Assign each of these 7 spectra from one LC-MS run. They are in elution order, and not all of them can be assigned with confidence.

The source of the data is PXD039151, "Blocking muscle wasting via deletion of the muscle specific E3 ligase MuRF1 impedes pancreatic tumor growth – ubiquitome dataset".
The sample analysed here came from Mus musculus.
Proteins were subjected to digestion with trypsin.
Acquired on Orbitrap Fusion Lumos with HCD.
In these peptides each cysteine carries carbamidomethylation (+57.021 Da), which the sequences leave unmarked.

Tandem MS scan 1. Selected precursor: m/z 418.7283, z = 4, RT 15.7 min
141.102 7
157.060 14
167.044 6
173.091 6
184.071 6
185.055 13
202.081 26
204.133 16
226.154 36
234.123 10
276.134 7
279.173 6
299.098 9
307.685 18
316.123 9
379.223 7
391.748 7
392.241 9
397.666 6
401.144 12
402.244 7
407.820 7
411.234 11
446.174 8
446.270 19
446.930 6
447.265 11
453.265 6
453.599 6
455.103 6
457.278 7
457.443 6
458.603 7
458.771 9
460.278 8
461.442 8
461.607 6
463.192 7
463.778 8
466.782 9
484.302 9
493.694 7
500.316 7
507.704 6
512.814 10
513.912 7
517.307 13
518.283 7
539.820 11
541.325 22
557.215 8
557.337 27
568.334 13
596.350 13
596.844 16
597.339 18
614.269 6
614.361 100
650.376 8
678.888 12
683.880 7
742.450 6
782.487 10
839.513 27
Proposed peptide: SNNFQK(+114.04)PKPAK(+114.04)GK
How sure: 85%
Other contenders: none in contention
Modifications: a diglycine remnant of ubiquitin on K6 and a diglycine remnant of ubiquitin on K11; Precursor mass error: -0.7 ppm; Share of listed intensity explained: 53%
Peak assignments: b(2)-H2O 184.071 | b(2)-NH3 185.055 | b(2) 202.081 | y(2) 204.133 | internal PK 226.154 | internal FQ 276.134 | b(3)-NH3 299.098 | y(5)²⁺ 307.685 | b(3) 316.123 | internal PAK(+114.04) 411.234 | y(3) 446.270 | b(4) 463.192 | y(4) 517.307 | y(8)²⁺ 541.325 | internal QK(+114.04)PK 596.350 | y(9)-NH3²⁺ 596.844 | y(5)-NH3 597.339 | y(5) 614.361 | y(10)²⁺ 678.888 | y(6) 742.450 | y(7) 839.513

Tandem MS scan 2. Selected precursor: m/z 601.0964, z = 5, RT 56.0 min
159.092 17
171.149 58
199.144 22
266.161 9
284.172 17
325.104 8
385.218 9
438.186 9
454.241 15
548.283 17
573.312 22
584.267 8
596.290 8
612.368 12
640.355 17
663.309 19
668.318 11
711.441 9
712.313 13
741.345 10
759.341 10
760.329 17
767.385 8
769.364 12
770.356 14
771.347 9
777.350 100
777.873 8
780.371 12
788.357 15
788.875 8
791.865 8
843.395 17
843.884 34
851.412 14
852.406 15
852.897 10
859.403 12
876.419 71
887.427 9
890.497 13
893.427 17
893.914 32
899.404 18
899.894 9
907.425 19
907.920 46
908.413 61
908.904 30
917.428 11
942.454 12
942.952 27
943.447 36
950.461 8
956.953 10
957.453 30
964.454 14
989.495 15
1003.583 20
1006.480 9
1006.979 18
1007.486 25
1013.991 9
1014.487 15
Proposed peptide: VVGRPMPETFWFHN(+0.98)GQQIVNDYTHK
How sure: 45%
Other contenders: VVGRPMPETFWFHNGQQIVNDYTHK isolated at M+1 [25%]; VVGRPMPETFWFHNGQQ(+0.98)IVNDYTHK [15%]; VVGRPMPETFWFHNGQ(+0.98)QIVNDYTHK [5%]
Protein match: Titin (Ttn, A2ASS6); Location: 1486-1510
Peak assignments for the first candidate: imm. W 159.092 | a(2) 171.149 | b(2) 199.144 | y(2)-H2O 266.161 | y(2) 284.172 | y(3) 385.218 | y(4) 548.283 | a(6) 612.368 | b(6) 640.355 | y(5) 663.309 | y(6)-H2O 759.341 | y(6)-NH3 760.329 | y(13)-NH3²⁺ 769.364 | y(6) 777.350 | y(13)²⁺ 777.873 | b(20)³⁺ 780.371 | y(14)²⁺ 851.412 | y(7)-NH3 859.403 | y(7) 876.419 | b(16)²⁺ 942.952 | b(16)²⁺ M+1 943.447 | b(9)-NH3 950.461 | y(8) 989.495 | b(17)²⁺ 1006.979 | b(17)²⁺ M+1 1007.486

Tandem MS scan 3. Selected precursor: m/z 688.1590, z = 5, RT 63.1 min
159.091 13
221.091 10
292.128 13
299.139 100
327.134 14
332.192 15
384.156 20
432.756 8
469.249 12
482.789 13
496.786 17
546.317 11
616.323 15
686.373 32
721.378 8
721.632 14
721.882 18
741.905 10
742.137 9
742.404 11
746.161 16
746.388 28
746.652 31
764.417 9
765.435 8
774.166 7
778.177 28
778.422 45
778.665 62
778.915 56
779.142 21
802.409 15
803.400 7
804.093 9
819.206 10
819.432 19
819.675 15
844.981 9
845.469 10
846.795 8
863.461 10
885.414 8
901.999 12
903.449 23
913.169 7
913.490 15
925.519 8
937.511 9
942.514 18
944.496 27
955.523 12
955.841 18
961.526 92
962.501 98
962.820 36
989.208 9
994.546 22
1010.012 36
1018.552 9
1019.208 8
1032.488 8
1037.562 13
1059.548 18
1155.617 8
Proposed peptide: YYGAVGSTLRLHVMYIGRPVPAMTWFHGQK isolated at M+1
How sure: 90%
Other contenders: none in contention
Modifications: none; Share of listed intensity explained: 36%; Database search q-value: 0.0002; Protein match: Titin (Ttn, A2ASS6); Location: 32427-32456
Peak assignments: imm. W 159.091 | internal YGA 292.128 | a(2) 299.139 | b(2) 327.134 | y(3) 332.192 | b(3) 384.156 | y(4) 469.249 | y(5) 616.323 | y(6) 802.409 | y(7) 903.449 | y(23)³⁺ 913.490 | y(24)³⁺ 942.514 | y(16)²⁺ 944.496 | y(25)³⁺ 961.526 | y(26)³⁺ 994.546 | y(17)²⁺ 1010.012 | y(18)²⁺ 1059.548

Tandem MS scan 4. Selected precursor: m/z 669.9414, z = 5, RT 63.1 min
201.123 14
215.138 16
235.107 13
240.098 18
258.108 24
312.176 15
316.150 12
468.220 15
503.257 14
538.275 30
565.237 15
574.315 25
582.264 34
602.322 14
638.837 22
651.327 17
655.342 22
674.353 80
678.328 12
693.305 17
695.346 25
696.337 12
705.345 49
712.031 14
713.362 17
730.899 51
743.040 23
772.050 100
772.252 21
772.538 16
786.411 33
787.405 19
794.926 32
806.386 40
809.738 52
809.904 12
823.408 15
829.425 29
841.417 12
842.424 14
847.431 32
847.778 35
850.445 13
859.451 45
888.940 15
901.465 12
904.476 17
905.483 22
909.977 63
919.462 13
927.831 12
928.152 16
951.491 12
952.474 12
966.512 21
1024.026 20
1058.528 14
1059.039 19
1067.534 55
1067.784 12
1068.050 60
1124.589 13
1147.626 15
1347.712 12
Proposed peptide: ENK(+114.04)NLQQEISDLTEQIAEGGKHIHELEK isolated at M+1
How sure: 99%
Other contenders: none in contention
Modifications: a diglycine remnant of ubiquitin on K3; Share of listed intensity explained: 53%; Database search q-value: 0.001
Peak assignments: internal IS 201.123 | internal LT 215.138 | b(3)-NH3²⁺ 235.107 | internal QE-H2O 240.098 | internal QE 258.108 | internal ISD 316.150 | b(3)-H2O 468.220 | y(10)²⁺ 574.315 | b(4)-H2O 582.264 | y(11)²⁺ 638.837 | y(5) 655.342 | y(12)²⁺ 674.353 | b(5)-H2O 695.346 | b(5)-NH3 696.337 | y(19)³⁺ 712.031 | b(5) 713.362 | y(13)²⁺ 730.899 | y(14)-NH3²⁺ 786.411 | y(14)²⁺ 794.926 | b(6)-H2O 823.408 | b(6) 841.417 | b(6) M+1 842.424 | y(15)-H2O²⁺ 850.445 | y(15)²⁺ 859.451 | y(16)-NH3²⁺ 901.465 | y(7) 905.483 | y(16)²⁺ 909.977 | y(17)²⁺ 966.512 | y(18)²⁺ 1024.026 | y(19)-H2O²⁺ 1058.528 | y(19)-NH3²⁺ 1059.039 | y(19)²⁺ 1067.534 | y(10) 1147.626 | y(12) 1347.712

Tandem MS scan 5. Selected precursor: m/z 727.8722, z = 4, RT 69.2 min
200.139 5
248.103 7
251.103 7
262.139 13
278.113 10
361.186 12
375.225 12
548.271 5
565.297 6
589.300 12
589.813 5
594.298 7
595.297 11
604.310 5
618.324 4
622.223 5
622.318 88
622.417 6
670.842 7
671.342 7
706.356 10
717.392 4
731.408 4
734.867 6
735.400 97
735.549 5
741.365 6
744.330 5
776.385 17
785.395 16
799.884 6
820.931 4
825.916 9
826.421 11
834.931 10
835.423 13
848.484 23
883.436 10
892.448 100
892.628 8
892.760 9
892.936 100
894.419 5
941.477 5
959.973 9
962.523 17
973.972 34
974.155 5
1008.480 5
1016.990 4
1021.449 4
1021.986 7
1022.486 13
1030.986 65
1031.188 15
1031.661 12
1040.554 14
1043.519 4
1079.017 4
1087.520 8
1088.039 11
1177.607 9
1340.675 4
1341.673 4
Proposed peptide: GKAEAHFSLVHYAGTVDYNIIGW(+3.99)LDK
How sure: 90%
Other contenders: none in contention
Modifications: oxidation to kynurenine on W23; Precursor mass error: +1.4 ppm; Share of listed intensity explained: 74%; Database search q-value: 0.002; Protein match: Myosin-4 (Myh4, Q5SX39); Location: 574-599
Peak assignments: internal KA 200.139 | internal GW(+3.99) 248.103 | y(2) 262.139 | internal YN 278.113 | internal IGW(+3.99) 361.186 | y(3) 375.225 | y(4)-NH3 548.271 | y(4) 565.297 | b(11)²⁺ 589.300 | b(6) 594.298 | b(17)³⁺ 595.297 | y(5)-H2O 604.310 | y(5) 622.318 | b(12)²⁺ 670.842 | b(12)²⁺ M+1 671.342 | b(13)²⁺ 706.356 | y(6)-H2O 717.392 | b(14)²⁺ 734.867 | y(6) 735.400 | b(7) 741.365 | b(15)-H2O²⁺ 776.385 | b(15)²⁺ 785.395 | b(16)-H2O²⁺ 825.916 | b(16)-NH3²⁺ 826.421 | b(16)²⁺ 834.931 | y(7) 848.484 | b(17)-H2O²⁺ 883.436 | b(17)²⁺ 892.448 | b(9) 941.477 | y(8) 962.523 | b(18)²⁺ 973.972 | b(19)-H2O²⁺ 1021.986 | b(19)-NH3²⁺ 1022.486 | b(19)²⁺ 1030.986 | b(10) 1040.554 | b(20)-NH3²⁺ 1079.017 | b(20)²⁺ 1087.520 | b(11) 1177.607 | b(12) 1340.675 | b(12) M+1 1341.673

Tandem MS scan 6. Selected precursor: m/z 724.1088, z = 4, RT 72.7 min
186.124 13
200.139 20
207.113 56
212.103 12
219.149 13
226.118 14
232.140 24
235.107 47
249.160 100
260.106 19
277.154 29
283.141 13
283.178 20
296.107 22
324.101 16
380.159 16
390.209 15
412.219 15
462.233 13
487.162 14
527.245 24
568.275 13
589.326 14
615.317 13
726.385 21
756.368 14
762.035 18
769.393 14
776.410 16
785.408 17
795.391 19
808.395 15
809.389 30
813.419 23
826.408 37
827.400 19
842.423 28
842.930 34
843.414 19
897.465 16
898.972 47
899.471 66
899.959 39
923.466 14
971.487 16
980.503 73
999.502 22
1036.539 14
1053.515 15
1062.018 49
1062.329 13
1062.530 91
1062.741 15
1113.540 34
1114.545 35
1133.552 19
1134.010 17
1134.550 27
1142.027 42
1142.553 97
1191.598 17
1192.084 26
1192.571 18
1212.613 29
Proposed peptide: LYSFVCYYLDDLKVNWSHNGTGIK isolated at M+1
How sure: 99%
Other contenders: none in contention
Modifications: only the fixed ones; Share of listed intensity explained: 43%; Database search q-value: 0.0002; Protein match: Myomesin-1 (Myom1, Q62234); Location: 1459-1482
Peak assignments: a(2) 249.160 | b(2) 277.154 | internal CYY 487.162 | y(6) 589.326 | y(7) 726.385 | y(14)-NH3²⁺ 776.410 | y(8) 813.419 | y(15)²⁺ 842.423 | y(15)²⁺ M+1 842.930 | y(16)²⁺ 898.972 | y(16)²⁺ M+1 899.471 | y(17)-H2O²⁺ 971.487 | y(17)²⁺ 980.503 | y(9) 999.502 | y(18)-NH3²⁺ 1053.515 | y(18)²⁺ 1062.018 | y(10) 1113.540 | y(10) M+1 1114.545 | y(19)-NH3²⁺ 1133.552 | y(19)²⁺ 1142.027 | y(20)²⁺ 1191.598 | y(11) 1212.613

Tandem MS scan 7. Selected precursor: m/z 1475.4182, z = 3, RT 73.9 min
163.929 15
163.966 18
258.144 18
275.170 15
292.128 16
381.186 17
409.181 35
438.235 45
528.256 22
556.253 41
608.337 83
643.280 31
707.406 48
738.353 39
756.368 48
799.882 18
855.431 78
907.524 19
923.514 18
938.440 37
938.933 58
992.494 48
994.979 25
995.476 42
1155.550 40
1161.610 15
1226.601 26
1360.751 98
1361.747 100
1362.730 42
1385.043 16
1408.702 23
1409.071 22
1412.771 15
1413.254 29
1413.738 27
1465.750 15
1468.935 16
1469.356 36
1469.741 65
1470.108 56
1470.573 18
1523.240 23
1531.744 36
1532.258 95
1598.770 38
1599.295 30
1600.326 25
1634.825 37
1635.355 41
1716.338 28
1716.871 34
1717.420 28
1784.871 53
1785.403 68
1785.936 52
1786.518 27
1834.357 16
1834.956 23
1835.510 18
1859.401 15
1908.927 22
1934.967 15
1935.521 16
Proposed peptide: AEAHFSLIHYAGTVDYNITGW(+3.99)LDKNKDPLNETVVGLYQK
How sure: 25%
Other contenders: none in contention
Peak assignments: y(2)-NH3 258.144 | y(2) 275.170 | internal YAG 292.128 | a(4) 381.186 | b(4) 409.181 | y(3) 438.235 | a(5) 528.256 | b(5) 556.253 | y(5) 608.337 | b(6) 643.280 | y(6) 707.406 | b(7)-H2O 738.353 | b(7) 756.368 | y(8) 907.524 | y(16)²⁺ 923.514 | y(12) 1360.751 | y(12) M+1 1361.747 | y(36)³⁺ 1385.043 | p-NH3³⁺ 1469.741 | y(32)²⁺ 1834.956 | b(33)²⁺ 1859.401 | b(34)²⁺ 1908.927 | y(34)²⁺ 1934.967